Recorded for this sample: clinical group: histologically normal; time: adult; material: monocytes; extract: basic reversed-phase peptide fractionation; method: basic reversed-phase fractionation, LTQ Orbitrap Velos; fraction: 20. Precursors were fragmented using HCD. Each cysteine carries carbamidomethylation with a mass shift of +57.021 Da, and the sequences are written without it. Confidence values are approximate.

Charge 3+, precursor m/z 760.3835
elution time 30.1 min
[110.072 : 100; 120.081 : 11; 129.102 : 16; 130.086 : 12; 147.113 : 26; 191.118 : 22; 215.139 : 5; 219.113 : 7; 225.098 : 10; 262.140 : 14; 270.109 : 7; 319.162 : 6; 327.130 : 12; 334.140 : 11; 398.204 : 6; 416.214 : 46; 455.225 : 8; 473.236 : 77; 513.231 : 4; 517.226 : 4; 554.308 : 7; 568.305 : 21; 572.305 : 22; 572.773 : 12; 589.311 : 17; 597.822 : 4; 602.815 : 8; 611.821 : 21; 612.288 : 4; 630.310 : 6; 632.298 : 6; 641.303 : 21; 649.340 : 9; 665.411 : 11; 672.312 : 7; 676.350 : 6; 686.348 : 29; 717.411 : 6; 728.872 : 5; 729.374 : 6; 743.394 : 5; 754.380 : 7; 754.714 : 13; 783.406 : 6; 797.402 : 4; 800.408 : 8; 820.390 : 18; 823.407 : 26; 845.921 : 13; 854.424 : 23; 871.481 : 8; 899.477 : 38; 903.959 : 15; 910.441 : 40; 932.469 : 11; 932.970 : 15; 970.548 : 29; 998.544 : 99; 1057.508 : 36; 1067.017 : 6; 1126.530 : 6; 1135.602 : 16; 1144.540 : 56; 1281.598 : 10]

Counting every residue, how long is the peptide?
Length: 22 residues.

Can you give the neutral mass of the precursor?
The m/z less the proton mass (1.00728), all multiplied by 3, is 2278.129 Da.

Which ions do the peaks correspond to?
y1 +K = 147.113; y2 +D = 262.140; y3 +G = 319.162; y4 +P = 416.214; y5 +G = 473.236; y6 +V = 572.305; y8 +HN = 823.407; y9 +S = 910.441; y10 +F = 1057.508; y11 +S = 1144.540; y11++ = 572.773; y12 +H = 1281.598; y12++ = 641.303; y17++ = 845.921; y19+++ +VR = 649.340; b2 +AF = 219.113; b3 +D = 334.140; b5 +VR = 589.311; b8 +PGG = 800.408; b9 +V = 899.477; b10 +V = 998.544; b11 +H = 1135.602; b11++ = 568.305; b12++ +S = 611.821; b14++ +FS = 728.872; b15++ +H = 797.402; b16++ +N = 854.424; b17++ +V = 903.959; b18++ +G = 932.469; b21++ +PGD = 1067.017; y1-H2O = 129.102; y1-NH3 = 130.086; y4-H2O = 398.204; y5-H2O = 455.225; y11-H2O = 1126.530; y12-H2O++ = 632.298; b12-H2O++ = 602.815; b13-H2O++ = 676.350; a2 = 191.118; a9 = 871.481; a10 = 970.548; precursor-H2O+++ = 754.380; precursor-NH3+++ = 754.714; int. HS = 225.098; int. PGD = 270.109; int. GPGD = 327.130; immonium H = 110.072; immonium F = 120.081; b14++ isotope = 729.374; b18++ isotope = 932.970

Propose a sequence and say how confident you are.
1. AFDVRPGGVVHSFSHNVGPGDK (high)